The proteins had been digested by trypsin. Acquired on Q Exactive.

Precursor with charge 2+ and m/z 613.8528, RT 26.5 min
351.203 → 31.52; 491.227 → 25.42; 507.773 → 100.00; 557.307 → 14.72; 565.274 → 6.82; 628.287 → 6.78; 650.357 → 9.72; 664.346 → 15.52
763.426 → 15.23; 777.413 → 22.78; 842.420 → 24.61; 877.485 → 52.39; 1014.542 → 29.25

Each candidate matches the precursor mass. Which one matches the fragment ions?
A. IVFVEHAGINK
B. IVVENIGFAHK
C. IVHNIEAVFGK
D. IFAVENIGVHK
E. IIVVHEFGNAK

Choice C, IVHNIEAVFGK. Ion types: b and y; matched: 3 for A, 3 for B, 8 for C, 1 for D and 1 for E.

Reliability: 99%
Peak identities:
mz,ion
351.203,y3
650.357,y6
763.426,y7
877.485,y8
1014.542,y9
507.773,y9²⁺
557.307,y10²⁺
777.413,b7